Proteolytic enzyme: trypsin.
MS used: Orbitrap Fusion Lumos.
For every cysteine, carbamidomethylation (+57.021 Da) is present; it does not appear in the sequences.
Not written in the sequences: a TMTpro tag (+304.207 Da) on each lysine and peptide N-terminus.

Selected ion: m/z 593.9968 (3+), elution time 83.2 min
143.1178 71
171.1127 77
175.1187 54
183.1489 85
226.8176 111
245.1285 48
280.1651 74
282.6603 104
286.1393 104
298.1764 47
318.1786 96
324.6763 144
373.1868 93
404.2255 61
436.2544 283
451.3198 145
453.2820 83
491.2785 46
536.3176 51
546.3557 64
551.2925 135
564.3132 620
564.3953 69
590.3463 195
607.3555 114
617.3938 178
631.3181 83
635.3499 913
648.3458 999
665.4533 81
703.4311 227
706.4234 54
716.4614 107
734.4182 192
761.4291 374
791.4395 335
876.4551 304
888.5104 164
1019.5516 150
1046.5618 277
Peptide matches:
1. MQAVGLDLPFQTR (prob. 0.99)
Elemental formula: C73[13C]7H131N19[15N]2O22S
Monoisotopic mass: 1778.9674 Da
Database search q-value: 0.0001
Measured neutral mass: 1778.969 Da
Assignments: 648.3458 y5, 635.3499 b3, 564.3132 b2, 761.4291 y6, 791.4395 b5, 876.4551 y7, 436.2544 b1, 1046.5618 y9, 734.4182 b4, 1019.5516 b7, 324.6763 y5²⁺, 551.2925 y4, 607.3555 a3, 286.1393 int. GLD, 373.1868 int. PFQ, 631.3181 y5-NH3, 171.1127 int. AV, 143.1178 int. AV-CO, 404.2255 y3, 706.4234 a4, 175.1187 y1, 536.3176 a2, 245.1285 int. PF